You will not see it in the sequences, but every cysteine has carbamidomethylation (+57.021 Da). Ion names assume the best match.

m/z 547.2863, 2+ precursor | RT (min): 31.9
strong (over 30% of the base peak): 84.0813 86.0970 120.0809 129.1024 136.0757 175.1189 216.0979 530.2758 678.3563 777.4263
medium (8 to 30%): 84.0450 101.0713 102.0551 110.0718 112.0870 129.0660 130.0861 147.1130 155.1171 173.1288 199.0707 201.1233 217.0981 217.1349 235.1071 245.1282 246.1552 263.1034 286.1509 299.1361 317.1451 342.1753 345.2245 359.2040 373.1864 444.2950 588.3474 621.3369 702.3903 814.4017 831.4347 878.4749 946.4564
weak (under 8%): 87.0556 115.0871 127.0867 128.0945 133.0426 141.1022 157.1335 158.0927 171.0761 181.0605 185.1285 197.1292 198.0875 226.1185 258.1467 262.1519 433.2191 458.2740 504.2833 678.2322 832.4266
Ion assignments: 678.3563 = y6, 175.1189 = y1, 216.0979 = b2, 777.4263 = y7, 136.0757 = immonium Y, 299.1361 = b3-H2O, 878.4749 = y8, 342.1753 = y3-NH3, 359.2040 = y3, 621.3369 = y5, 317.1451 = b3, 245.1282 = y2-NH3, 112.0870 = immonium R-NH3, 199.0707 = b2-NH3, 258.1467 = internal-TVG, 458.2740 = y4, 87.0556 = immonium N, 198.0875 = b2-H2O, 832.4266 = b8, 262.1519 = y2, 158.0927 = y1-NH3
Sequence: TNTVGYVPSR
P(correct): 99%
Theoretical neutral mass: 1092.5564 Da
Error: +1.5 ppm
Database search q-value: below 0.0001
Protein: SH3 domain-containing protein (DPMN_120840, A0A9D4GSD2)
Protein positions: 50-59
Species: Dreissena polymorpha
Measured neutral mass: 1092.558 Da
Further peaks fit a co-eluting peptide: FDENGSVVAR/2 at m/z 547.27, with 246.1552 = y2, 263.1034 = b2, 345.2245 = y3, 444.2950 = y4, 588.3474 = y6, 702.3903 = y7, 831.4347 = y8, 946.4564 = y9

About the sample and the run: Sample source (organism): Dreissena polymorpha. Proteins were subjected to digestion with trypsin. Spectra from Q Exactive.